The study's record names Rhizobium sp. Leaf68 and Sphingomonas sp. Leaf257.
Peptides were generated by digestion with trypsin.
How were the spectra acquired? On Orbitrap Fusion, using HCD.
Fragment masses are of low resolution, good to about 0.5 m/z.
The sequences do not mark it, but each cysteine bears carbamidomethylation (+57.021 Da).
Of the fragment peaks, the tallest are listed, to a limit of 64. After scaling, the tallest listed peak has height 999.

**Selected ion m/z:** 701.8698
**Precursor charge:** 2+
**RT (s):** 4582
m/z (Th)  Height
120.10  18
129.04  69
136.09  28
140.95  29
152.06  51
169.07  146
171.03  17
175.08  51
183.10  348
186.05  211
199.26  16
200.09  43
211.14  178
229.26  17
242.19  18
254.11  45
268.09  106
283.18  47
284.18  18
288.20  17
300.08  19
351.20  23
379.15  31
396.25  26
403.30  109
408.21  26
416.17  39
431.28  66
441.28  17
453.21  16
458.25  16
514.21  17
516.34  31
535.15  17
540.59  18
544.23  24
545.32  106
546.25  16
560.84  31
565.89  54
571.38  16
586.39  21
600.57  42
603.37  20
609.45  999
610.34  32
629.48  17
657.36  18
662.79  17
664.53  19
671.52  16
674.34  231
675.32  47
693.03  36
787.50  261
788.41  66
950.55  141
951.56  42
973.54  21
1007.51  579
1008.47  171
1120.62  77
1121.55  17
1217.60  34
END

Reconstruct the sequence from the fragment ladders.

Precursor neutral mass is 1401.725 Da (m/z 701.8698, charge state 2+).

y ions: C-terminus first, starting mass water plus a proton (19.018):
y1 175.08: +156.06 = R
y2 288.20: +113.12 = L/I
y3 416.17: +127.97 = K/Q
y4 545.32: +129.15 = E
y5 674.34: +129.02 = E
y6 787.50: +113.16 = L/I
y7 950.55: +163.05 = Y
y8 1007.51: +56.96 = G
y9 1120.62: +113.11 = L/I
y10 1217.60: +96.98 = P
From the last y ion to the whole peptide (MH+): 185.13 = a gap that fits A + N, or G + K/Q (order open)

Series: b; read from: N-terminus; start: a proton (1.007):
b2 186.05: +185.04 = a gap that fits A + N, or G + K/Q (order open)
b3 283.18: +97.13 = P
b4 396.25: +113.07 = L/I

What the steps support is [185.04]PLGYLEE(K/Q)LR; they leave the rest open. L = Leu or Ile.

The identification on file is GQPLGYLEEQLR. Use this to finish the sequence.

185.04: GQ, 185.080 by calculation
The whole peptide comes to 1401.725 Da, against 1401.725 measured.

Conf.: 99%
Interpreted peaks: 136.09: imm(Y), 169.07: b2-NH3+, 175.08: y1+, 186.05: b2+, 283.18: b3+, 288.20: y2+, 379.15: b4-NH3+, 396.25: b4+, 416.17: y3+, 545.32: y4+, 546.25: y4+ M+1, 560.84: y9++, 609.45: y10++, 674.34: y5+, 675.32: y5+ M+1, 693.03: prec-H2O++, 787.50: y6+, 788.41: y6+ M+1, 950.55: y7+, 951.56: y7+ M+1, 1007.51: y8+, 1008.47: y8+ M+1, 1120.62: y9+, 1121.55: y9+ M+1, 1217.60: y10+